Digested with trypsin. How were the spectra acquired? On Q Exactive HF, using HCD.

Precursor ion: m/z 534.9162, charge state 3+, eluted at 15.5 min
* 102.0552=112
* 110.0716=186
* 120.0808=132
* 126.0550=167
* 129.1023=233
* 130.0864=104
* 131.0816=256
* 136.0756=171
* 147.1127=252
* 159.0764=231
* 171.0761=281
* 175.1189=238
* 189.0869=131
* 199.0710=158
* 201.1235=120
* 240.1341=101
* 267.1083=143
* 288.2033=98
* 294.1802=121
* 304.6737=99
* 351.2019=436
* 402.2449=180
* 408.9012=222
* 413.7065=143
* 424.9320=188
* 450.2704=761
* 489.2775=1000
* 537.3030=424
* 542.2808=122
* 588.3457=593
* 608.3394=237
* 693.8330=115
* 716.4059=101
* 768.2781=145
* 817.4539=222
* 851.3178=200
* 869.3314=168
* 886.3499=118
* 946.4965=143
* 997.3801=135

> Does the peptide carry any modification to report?
Negative.

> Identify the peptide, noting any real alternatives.
ESSSEHETQVSNIR - confident, 99%

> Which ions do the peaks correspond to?
* 102.0552 = a1
* 110.0716 = immonium H
* 175.1189 = y1
* 189.0869 = a2
* 199.0710 = b2-H2O
* 267.1083 = int. EH
* 288.2033 = y2
* 402.2449 = y3
* 489.2775 = y4
* 542.2808 = y9++
* 588.3457 = y5
* 693.8330 = y12++
* 716.4059 = y6
* 768.2781 = b7-H2O
* 817.4539 = y7
* 869.3314 = b8-H2O
* 946.4965 = y8
* 997.3801 = b9-H2O